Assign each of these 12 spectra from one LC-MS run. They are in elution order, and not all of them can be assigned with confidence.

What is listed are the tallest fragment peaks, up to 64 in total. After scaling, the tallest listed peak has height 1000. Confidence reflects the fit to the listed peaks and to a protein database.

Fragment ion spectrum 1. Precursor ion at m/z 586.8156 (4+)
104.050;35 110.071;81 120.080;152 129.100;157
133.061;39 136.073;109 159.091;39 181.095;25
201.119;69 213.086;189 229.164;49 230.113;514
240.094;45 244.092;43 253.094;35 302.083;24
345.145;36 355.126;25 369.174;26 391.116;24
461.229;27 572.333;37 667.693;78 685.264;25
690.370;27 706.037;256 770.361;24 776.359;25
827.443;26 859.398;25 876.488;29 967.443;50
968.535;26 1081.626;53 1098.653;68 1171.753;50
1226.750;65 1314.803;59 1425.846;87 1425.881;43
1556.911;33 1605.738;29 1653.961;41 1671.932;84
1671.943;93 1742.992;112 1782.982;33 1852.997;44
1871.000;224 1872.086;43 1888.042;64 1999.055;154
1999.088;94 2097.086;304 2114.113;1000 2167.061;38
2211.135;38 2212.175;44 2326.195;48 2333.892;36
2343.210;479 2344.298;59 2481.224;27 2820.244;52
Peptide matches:
  EVSRLRMLLKAKMDAEQDPN (0.99)
Elemental formula: C98H170N30O32S2; Mass error: +12.5 ppm; Bond coverage: 11 of 19; Source protein: Nucleobindin-1 (NUCB1, Q02818); Location: 107-126; Observed mass: 2343.233 Da
Identified fragments:
230.11  y2
2097.09  b18-H2O
706.04  y18+++
213.09  y2-NH3
1742.99  b15
1671.94  b14
201.12  a2
1098.65  b9
1226.75  b10
1081.63  b9-NH3
2212.18  b19
1872.09  b16
1425.88  b12
1653.96  b14-H2O
133.06  y1
345.15  y3
104.05  imm M
1556.91  b13
968.54  b8-NH3

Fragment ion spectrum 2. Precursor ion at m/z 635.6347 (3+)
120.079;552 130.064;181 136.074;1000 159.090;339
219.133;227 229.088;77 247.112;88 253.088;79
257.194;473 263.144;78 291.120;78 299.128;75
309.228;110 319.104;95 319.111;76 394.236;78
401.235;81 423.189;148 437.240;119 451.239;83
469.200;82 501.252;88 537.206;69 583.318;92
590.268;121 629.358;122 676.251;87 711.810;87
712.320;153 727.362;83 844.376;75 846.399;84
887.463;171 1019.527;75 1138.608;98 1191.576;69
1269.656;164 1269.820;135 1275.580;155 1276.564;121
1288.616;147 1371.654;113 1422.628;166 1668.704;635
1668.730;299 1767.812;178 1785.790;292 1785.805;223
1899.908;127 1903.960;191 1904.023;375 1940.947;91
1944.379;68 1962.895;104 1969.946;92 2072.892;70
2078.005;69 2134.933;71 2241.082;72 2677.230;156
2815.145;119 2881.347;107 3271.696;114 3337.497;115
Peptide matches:
  KGKSEVEEWSDM[Oxidation]YTVT (0.90)
Elemental formula: C82H125N19O31S; Mass error: +16.4 ppm; Bond coverage: 6 of 15; Source protein: Cell adhesion molecule 1 (CADM1, Q9BY67); Location: 187-202; Observed mass: 1903.882 Da
Identified fragments:
136.07  imm Y
159.09  imm W
1668.73  b14-H2O
219.13  y2
1785.81  b15
1767.81  b15-H2O
887.46  b8
1422.63  b12
1275.58  b11
629.36  b6
1276.56  b11 iso1
711.81  b12++

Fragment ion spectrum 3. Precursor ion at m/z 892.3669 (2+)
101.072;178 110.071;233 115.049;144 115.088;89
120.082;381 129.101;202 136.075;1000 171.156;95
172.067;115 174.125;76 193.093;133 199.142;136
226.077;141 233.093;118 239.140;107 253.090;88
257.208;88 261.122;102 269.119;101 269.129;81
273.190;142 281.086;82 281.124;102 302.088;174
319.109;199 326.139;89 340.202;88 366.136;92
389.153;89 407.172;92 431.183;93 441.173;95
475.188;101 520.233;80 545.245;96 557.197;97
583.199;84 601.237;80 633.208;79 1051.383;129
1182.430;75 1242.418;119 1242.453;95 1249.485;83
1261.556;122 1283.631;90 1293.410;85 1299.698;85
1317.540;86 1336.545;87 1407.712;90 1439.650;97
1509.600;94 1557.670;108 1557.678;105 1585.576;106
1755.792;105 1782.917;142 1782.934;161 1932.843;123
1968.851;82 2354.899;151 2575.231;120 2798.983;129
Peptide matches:
  VVGQSAFADFDGDGHM[Oxidation]D (0.60)
Observed mass: 1782.719 Da
Identified fragments:
120.08  imm F
110.07  imm H
101.07  imm Q
199.14  b2
1585.58  y15
1242.45  y11
171.16  a2
1249.49  y12-CH4SO
281.09  y2

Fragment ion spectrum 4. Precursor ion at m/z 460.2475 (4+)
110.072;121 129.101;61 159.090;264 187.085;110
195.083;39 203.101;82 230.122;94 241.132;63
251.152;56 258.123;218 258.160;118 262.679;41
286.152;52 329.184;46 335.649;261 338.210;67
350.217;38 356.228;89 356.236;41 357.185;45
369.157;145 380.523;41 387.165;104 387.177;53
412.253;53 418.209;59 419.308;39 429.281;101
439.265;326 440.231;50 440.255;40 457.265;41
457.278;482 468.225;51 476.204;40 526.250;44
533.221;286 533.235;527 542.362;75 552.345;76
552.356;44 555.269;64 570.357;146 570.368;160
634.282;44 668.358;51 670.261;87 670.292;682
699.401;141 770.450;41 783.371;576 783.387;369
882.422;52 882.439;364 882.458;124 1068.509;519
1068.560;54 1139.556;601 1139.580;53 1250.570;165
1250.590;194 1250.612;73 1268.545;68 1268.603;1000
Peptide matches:
  KVQTLEAWVIHGGRED (0.99)
Elemental formula: C81H128N24O25; Mass error: +6.9 ppm; Bond coverage: 10 of 15; Source protein: ADP-ribosyl cyclase/cyclic ADP-ribose hydrolase 1 (CD38, P28907); Location: 234-249; Observed mass: 1836.961 Da
Identified fragments:
1268.60  y11
670.29  y6
1139.56  y10
783.37  y7
533.24  y5
1068.51  y9
457.28  b4
882.44  y8
439.27  b4-H2O
159.09  imm W
335.65  y6++
258.12  internal AW
1250.59  y11-H2O
570.36  b5
369.16  internal EAW-H2O
699.40  b6
110.07  imm H
258.16  internal WV-CO
387.17  internal EAW
429.28  a4
356.23  b3
552.35  b5-H2O
542.36  a5
338.21  b3-H2O
251.15  internal IH
286.15  internal WV
329.18  internal VQT
357.19  internal AWV
526.25  y9-NH3++
380.52  y10+++
770.45  b7
476.20  y4
440.26  b4-NH3
195.08  internal HG
350.22  internal VIH

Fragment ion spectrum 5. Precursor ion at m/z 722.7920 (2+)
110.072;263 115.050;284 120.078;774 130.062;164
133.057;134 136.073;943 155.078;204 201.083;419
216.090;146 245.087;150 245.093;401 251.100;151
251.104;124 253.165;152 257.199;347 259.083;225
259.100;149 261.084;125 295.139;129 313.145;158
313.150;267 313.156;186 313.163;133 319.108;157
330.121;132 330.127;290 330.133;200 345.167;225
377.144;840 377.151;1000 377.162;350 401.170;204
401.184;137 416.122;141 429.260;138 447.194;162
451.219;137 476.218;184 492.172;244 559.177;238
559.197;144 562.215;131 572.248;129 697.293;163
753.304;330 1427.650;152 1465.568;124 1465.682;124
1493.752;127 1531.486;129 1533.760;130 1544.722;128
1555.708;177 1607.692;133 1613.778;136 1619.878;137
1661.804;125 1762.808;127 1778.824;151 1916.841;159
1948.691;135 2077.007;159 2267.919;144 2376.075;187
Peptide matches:
  AEELESYMDPM[Oxidation]N (0.99)
Elemental formula: C59H89N13O25S2; Mass error: +11.1 ppm; Bond coverage: 6 of 11; Source protein: 45 kDa calcium-binding protein (SDF4, Q9BRK5); Location: 300-311; Observed mass: 1443.569 Da
Identified fragments:
377.15  y3
136.07  imm Y
201.08  b2
330.13  b3
115.05  y1-H2O
492.17  y4
313.15  y3-CH4SO
133.06  y1
572.25  b5

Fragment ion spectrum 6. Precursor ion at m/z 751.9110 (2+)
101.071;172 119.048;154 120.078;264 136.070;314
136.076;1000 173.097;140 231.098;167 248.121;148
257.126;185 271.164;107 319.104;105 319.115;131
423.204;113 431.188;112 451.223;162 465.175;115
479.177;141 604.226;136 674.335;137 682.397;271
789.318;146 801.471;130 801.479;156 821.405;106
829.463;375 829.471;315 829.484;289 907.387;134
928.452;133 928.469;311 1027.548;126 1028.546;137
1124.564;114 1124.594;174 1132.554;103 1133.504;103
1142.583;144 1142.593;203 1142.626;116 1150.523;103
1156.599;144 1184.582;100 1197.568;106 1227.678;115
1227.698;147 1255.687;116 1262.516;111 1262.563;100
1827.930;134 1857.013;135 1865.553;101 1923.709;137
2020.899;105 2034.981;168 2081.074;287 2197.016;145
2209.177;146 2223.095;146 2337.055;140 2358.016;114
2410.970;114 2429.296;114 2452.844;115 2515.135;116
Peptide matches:
  VRNLAQFPDTITGA (0.90)
Elemental formula: C66H107N19O21; Mass error: +12.3 ppm; Bond coverage: 4 of 13; Source protein: Ephrin type-A receptor 4 (EPHA4, P54764); Location: 208-221; Observed mass: 1501.807 Da
Identified fragments:
829.47  b7
682.40  b6
120.08  imm F
1142.59  b10
1124.59  b10-H2O
101.07  imm Q
248.12  y3
674.34  y7
801.47  a7
1255.69  b11
1227.68  a11
821.41  y8

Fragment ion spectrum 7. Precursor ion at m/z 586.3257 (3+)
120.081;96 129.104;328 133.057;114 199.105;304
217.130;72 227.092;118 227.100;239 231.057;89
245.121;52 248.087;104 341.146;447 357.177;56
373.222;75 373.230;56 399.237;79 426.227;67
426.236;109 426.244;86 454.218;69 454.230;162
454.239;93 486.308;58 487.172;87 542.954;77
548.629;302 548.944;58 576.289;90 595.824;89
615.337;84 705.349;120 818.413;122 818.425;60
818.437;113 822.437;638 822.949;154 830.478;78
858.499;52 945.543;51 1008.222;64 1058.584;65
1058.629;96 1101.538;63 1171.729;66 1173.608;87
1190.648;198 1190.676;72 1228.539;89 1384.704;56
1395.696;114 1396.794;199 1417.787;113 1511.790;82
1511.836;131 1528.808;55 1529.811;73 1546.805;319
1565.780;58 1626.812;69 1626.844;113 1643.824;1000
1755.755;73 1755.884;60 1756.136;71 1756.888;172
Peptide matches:
  IPENLPFKLEKSIDN (0.99)
Elemental formula: C80H129N19O25; Mass error: +8.3 ppm; Bond coverage: 11 of 14; Source protein: Protocadherin gamma-A7 (PCDHGA7, Q9Y5G6); Location: 386-400; Observed mass: 1755.955 Da
Identified fragments:
1643.82  y14
822.44  y14++
341.15  internal PEN
1546.81  y13
199.11  internal PE-CO
548.63  y14+++
227.10  internal PE
1396.79  b12
1190.65  y10
454.23  b4
822.95  y14++ iso1
705.35  y6
133.06  y1
1417.79  y12
1626.84  y14-NH3
426.24  a4
248.09  y2
120.08  imm F
576.29  y5
231.06  y2-NH3
595.82  y10++
1173.61  y10-NH3
373.22  internal PFK
1529.81  y13-NH3
818.43  y7
486.31  internal LPFK
357.18  internal ENL
1528.81  y13-H2O

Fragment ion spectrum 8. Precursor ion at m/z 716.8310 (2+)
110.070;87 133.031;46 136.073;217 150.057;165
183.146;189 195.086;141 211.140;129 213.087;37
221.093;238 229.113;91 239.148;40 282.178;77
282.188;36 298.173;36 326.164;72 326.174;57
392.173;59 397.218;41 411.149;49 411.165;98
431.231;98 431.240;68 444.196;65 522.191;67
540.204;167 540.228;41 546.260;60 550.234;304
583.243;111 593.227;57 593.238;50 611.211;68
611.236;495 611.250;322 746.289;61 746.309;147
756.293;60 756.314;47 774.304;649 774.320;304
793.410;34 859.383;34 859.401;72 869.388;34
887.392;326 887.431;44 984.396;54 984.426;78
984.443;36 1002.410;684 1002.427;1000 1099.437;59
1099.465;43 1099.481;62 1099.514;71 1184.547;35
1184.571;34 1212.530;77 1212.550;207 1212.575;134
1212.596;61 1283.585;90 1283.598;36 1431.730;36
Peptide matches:
  HGSEEAYIDPIAM (0.99)
Elemental formula: C62H93N15O22S; Mass error: +9.4 ppm; Bond coverage: 10 of 12; Source protein: Linker for activation of T-cells family member 2 (LAT2, Q9GZY6); Location: 104-116; Observed mass: 1431.647 Da
Identified fragments:
1002.41  b9
774.30  b7
611.24  b6
887.39  b8
550.23  b10++
221.09  y2
136.07  imm Y
1212.55  b11
183.15  internal PI-CO
540.20  b5
150.06  y1
746.31  a7
195.09  b2
211.14  internal PI
583.24  a6
411.17  b4
431.23  y4
229.11  internal ID
1283.59  b12
110.07  imm H
282.18  internal PIA
522.19  b5-H2O
444.20  b8++
546.26  y5
756.29  b7-H2O
593.23  b6-H2O
326.17  internal IDP
984.40  b9-H2O
1099.47  b10
213.09  internal DP
1184.55  a11
859.38  a8
869.39  b8-H2O

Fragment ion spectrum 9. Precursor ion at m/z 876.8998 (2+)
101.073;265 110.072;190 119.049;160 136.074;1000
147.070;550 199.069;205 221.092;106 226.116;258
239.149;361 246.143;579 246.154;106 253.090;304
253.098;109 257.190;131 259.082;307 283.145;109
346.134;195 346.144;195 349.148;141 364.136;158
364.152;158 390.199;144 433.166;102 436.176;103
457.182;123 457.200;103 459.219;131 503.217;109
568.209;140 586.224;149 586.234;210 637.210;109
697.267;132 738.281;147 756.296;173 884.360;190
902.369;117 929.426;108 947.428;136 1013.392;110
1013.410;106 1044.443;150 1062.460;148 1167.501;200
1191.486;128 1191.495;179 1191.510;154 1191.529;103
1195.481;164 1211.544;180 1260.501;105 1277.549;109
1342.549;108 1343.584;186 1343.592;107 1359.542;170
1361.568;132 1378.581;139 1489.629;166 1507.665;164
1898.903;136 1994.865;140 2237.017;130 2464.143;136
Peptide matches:
  ESFLEGFHDESTQVQ (0.90)
Elemental formula: C76H109N19O29; Mass error: +12.1 ppm; Bond coverage: 5 of 14; Observed mass: 1751.785 Da
Identified fragments:
246.14  y2
101.07  imm Q
199.07  b2-H2O
346.14  b3-H2O
110.07  imm H
1191.50  b10
1489.63  b13-H2O
1507.67  b13
364.15  b3
1044.44  b9-H2O
1062.46  b9
390.20  internal FLE
947.43  b8
1361.57  b12-H2O
459.22  b4-H2O
457.18  internal GFHD
929.43  b8-H2O
1260.50  b11-H2O

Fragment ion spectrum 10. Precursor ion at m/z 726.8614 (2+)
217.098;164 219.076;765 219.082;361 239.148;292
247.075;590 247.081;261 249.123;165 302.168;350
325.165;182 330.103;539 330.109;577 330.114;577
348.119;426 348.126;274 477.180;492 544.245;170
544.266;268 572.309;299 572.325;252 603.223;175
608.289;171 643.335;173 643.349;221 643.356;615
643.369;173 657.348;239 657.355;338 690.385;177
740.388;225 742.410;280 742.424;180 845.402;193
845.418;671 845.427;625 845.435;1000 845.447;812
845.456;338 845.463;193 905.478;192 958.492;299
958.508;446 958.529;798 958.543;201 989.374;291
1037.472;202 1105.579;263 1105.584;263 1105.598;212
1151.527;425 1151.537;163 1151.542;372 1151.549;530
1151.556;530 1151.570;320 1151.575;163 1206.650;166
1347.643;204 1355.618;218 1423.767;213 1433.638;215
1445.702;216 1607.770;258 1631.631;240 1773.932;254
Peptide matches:
  DMTFICVARNPVS (0.99)
Elemental formula: C62H101N17O19S2; Mass error: +12.5 ppm; Bond coverage: 10 of 12; Source protein: SLAM family member 7 (SLAMF7, Q9NQ25); Location: 190-202; Observed mass: 1451.708 Da
Identified fragments:
845.43  y8
247.08  b2
330.11  b3-H2O
477.18  b4-H2O
958.51  y9
348.12  b3
219.08  a2
302.17  y3
572.31  y5
1105.58  y10
643.35  y6
1347.64  b12
1037.47  b9
742.42  y7
608.29  b5
1206.65  y11
1151.54  b10

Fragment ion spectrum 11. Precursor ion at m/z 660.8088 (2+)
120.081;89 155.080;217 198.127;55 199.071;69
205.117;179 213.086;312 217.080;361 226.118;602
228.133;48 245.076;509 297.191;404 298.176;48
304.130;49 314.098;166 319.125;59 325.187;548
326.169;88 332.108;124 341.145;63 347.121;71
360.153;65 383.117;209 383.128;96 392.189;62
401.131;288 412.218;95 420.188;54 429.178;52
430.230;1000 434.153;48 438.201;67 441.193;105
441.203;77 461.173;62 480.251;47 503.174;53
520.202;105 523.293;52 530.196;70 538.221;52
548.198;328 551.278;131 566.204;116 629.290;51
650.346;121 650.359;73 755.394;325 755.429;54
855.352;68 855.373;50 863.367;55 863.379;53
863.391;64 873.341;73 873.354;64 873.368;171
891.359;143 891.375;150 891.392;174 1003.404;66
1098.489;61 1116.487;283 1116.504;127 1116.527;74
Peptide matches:
  DESSFPDIPGAVS (0.90)
Elemental formula: C57H85N13O23; Mass error: +11.3 ppm; Bond coverage: 5 of 12; Source protein: Amino acid transporter heavy chain SLC3A2 (SLC3A2, P08195); Location: 492-504; Observed mass: 1319.603 Da
Identified fragments:
430.23  y5
226.12  internal PGA
325.19  internal PGAV
245.08  b2
217.08  a2
548.20  b5-H2O
755.39  y8
213.09  internal PD
401.13  b4-H2O
1116.49  b11
155.08  internal PG
205.12  y2
873.37  b8-H2O
314.10  b3-H2O
891.38  b8
551.28  internal PDIPGA
332.11  b3
566.20  b5
412.22  y5-H2O
120.08  imm F
326.17  internal PDI
360.15  internal FPD
1098.49  b11-H2O
863.38  a8
538.22  a5
228.13  internal GAV
480.25  internal PDIPG

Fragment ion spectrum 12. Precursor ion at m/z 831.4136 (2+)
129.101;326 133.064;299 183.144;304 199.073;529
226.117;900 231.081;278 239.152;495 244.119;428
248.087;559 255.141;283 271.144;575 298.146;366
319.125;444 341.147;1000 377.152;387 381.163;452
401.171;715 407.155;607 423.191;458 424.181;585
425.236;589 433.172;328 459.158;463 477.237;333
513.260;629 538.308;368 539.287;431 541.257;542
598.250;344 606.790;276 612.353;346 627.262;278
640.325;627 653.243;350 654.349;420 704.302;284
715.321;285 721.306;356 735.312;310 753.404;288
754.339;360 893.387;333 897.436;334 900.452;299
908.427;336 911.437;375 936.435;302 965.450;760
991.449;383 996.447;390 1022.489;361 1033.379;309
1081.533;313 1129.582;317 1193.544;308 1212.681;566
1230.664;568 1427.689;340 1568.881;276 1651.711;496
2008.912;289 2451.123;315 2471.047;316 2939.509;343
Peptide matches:
  VPQDTVLFNDTIADN (0.99)
Elemental formula: C72H112N18O27; Mass error: +11.0 ppm; Bond coverage: 8 of 14; Source protein: ATP-binding cassette sub-family B member 6 (ABCB6, Q9NP58); Location: 669-683; Observed mass: 1660.813 Da
Identified fragments:
513.26  a5
640.33  b6
248.09  y2
541.26  b5
423.19  b4-NH3
319.13  y3
1022.49  y9
1129.58  b10
133.06  y1
900.45  b8
753.40  b7

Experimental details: The sample originates from Homo sapiens. Sample conditions: run type: fraction series; strain: IHW09061; material: HLA-homozygous B lymphoblastoid cells; medium: RPMI with 15% fetal bovine serum and sodium pyruvate; extract: HLA-DQ-bound peptides (SPVL3 antibody affinity eluate); fraction: RP-HPLC fraction 22. Enzyme field: none; sample not digested. Instrument of acquisition: TripleTOF 5600.